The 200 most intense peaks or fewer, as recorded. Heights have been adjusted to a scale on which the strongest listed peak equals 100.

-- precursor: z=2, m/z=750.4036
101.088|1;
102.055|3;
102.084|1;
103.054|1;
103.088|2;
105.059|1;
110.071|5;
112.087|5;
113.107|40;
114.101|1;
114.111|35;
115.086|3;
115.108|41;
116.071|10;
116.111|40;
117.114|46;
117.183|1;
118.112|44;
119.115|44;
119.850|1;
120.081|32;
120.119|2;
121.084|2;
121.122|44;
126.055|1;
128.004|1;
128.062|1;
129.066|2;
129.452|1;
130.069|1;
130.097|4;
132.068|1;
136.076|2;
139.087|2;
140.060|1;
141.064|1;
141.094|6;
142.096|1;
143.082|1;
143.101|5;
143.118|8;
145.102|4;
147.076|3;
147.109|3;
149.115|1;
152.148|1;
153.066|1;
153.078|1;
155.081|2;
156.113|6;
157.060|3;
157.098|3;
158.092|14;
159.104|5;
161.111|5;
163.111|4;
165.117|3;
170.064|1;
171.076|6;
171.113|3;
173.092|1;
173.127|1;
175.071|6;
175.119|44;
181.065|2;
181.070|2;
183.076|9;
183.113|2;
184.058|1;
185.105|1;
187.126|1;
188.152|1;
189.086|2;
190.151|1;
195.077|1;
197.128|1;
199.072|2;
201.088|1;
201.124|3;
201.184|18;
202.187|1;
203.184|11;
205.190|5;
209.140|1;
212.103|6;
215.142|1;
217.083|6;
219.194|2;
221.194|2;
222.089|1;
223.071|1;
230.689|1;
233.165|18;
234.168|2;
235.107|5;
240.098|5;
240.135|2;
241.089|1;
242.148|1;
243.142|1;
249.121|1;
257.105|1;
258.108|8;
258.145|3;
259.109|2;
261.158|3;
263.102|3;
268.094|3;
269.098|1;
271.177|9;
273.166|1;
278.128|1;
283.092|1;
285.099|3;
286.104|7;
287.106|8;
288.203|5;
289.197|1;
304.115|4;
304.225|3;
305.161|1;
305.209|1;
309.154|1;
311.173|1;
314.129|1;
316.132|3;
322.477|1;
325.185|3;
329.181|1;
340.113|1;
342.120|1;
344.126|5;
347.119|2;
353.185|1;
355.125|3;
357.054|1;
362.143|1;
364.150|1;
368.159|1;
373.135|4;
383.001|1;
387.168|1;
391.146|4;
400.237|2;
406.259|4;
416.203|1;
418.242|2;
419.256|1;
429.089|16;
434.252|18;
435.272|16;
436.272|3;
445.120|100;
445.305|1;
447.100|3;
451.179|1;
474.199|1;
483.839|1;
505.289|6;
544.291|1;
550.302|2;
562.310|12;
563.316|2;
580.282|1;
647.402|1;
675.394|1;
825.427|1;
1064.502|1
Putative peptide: [+304.2054]-EAGISSTDFIR (0.99)
PTMs: an iTRAQ 8-plex tag on the N-terminus; Formula: C58[13C]7H106N17[15N]O22; Calculated mass: 1498.7934 Da; Cleavages seen: 8 of 10; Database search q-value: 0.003; Order not shown by the fragments: S5-T7
Fragment matches: 102.055 -> immonium E, 112.087 -> immonium R-NH3, 113.107 -> reporter ion, 114.111 -> reporter ion, 115.108 -> reporter ion, 116.111 -> reporter ion, 117.114 -> reporter ion, 118.112 -> reporter ion, 119.115 -> reporter ion, 120.119 -> reporter ion, 121.122 -> reporter ion, 158.092 -> y_1-NH3+, 175.119 -> y_1+, 240.135 -> GIS-H2O internal, 242.148 -> AGI internal, 258.145 -> GIS internal, 271.177 -> y_2-NH3+, 286.104 -> STD-H2O internal, 288.203 -> y_2+, 304.115 -> STD internal, 305.209 -> whole tag, 329.181 -> AGIS internal, 364.150 -> TDF internal, 391.146 -> SSTD internal, 406.259 -> a_1+, 418.242 -> y_3-NH3+, 434.252 -> b_1+, 435.272 -> y_3+, 436.272 -> y_3+ 13C, 451.179 -> STDF internal, 505.289 -> b_2+, 544.291 -> b_3-H2O+, 550.302 -> y_4+, 562.310 -> b_3+, 563.316 -> b_3+ 13C, 647.402 -> a_4+, 675.394 -> b_4+

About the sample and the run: The material is from Rattus rattus. Sample details: material: INS-1E insulinoma cells; strain: INS-1E. Proteins were subjected to digestion with trypsin. The fragmentation method was HCD, and the measurements were made on LTQ Orbitrap Velos.